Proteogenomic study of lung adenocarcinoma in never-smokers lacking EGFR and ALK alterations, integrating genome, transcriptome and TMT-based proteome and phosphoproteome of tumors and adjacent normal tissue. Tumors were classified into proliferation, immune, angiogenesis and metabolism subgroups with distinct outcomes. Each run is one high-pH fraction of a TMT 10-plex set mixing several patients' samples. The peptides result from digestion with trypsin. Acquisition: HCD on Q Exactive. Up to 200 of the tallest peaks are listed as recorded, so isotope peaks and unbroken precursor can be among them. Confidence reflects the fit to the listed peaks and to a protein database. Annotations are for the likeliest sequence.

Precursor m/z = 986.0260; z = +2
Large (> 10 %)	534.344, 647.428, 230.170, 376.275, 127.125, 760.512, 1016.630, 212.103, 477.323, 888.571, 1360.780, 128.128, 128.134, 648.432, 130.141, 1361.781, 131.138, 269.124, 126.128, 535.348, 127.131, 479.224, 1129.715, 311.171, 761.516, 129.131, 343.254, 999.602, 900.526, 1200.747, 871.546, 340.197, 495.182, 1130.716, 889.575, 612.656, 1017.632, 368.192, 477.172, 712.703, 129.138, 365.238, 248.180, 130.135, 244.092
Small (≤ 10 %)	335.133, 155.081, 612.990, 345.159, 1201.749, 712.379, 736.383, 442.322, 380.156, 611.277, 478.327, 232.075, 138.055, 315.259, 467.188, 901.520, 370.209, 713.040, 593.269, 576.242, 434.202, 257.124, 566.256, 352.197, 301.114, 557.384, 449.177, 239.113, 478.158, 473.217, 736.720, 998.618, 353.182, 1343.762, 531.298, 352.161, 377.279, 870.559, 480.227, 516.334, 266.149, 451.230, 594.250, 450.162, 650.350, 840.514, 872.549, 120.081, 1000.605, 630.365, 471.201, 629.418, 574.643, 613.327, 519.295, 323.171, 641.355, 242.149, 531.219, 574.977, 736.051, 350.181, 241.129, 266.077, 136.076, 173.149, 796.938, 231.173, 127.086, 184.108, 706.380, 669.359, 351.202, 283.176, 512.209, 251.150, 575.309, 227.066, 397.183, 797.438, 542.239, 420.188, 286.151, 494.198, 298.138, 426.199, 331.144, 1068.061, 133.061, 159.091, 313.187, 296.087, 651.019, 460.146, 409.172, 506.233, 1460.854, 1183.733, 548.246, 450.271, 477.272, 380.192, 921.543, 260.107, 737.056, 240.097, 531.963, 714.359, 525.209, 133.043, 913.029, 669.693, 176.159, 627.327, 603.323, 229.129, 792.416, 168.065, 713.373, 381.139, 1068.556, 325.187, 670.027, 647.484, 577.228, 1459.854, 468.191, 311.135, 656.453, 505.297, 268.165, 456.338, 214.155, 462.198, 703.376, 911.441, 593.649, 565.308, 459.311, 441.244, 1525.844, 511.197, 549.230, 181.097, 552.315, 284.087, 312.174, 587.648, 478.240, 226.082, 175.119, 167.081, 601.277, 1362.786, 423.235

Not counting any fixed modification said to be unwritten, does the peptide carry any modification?
Yes, it bears carbamidomethylation on C7 and a TMT 6/10/11-plex tag on K16.

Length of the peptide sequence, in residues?
The peptide is 16 residues long.

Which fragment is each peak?
376.275 y1+ +K(tmt); 477.323 y2+ +T; 534.344 y3+ +G; 647.428 y4+ +L; 760.512 y5+ +I; 888.571 y6+ +Q; 1016.630 y7+ +Q; 1129.715 y8+ +L; 1200.747 y9+ +A; 1360.780 y10+ +C(cam); 1459.854 y11+ +V; 244.092 b2+ +DQ; 301.114 b3+ +G; 512.209 b5+ +PN; 611.277 b6+ +V; 459.311 y2-H2O+; 516.334 y3-H2O+; 629.418 y4-H2O+; 870.559 y6-H2O+; 871.546 y6-NH3+; 998.618 y7-H2O+; 999.602 y7-NH3+; 1183.733 y9-NH3+; 1343.762 y10-NH3+; 226.082 b2-H2O+; 227.066 b2-NH3+; 284.087 b3-NH3+; 380.156 b4-H2O+; 381.139 b4-NH3+; 494.198 b5-H2O+; 495.182 b5-NH3+; 593.269 b6-H2O+; 594.250 b6-NH3+; 127.086 int GP-CO; 155.081 int GP; 184.108 int PN-CO; 212.103 int PN; 214.155 int LQ-CO; 229.129 int QQ-CO; 232.075 int C(cam)A; 242.149 int LQ; 257.124 int QQ; 260.107 int VC(cam); 269.124 int GPN; 311.171 int PNV; 313.187 int ALQ; 331.144 int VC(cam)A; 345.159 int C(cam)AL; 368.192 int GPNV; 370.209 int LQQ; 397.183 int QGPN; 441.244 int ALQQ; 471.201 int PNVC(cam); 473.217 int C(cam)ALQ; 542.239 int PNVC(cam)A; 133.043 imm(C(cam)); 230.170 cleaved tag; 126.128 reporter; 127.125 reporter; 127.131 reporter; 128.128 reporter; 128.134 reporter; 129.131 reporter; 129.138 reporter; 130.135 reporter; 130.141 reporter; 131.138 reporter; 231.173 cleaved tag isotope; 312.174 int PNV isotope; 377.279 y1+ isotope; 478.327 y2+ isotope; 535.348 y3+ isotope; 648.432 y4+ isotope; 761.516 y5+ isotope; 872.549 y6-NH3+ isotope; 889.575 y6+ isotope; 1000.605 y7-NH3+ isotope; 1017.632 y7+ isotope; 1130.716 y8+ isotope; 1201.749 y9+ isotope; 1361.781 y10+ isotope; 1362.786 y10+ 2nd isotope; 1460.854 y11+ isotope

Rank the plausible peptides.
DQGPNVC(cam)ALQQILGTK(tmt)
Confidence: 99%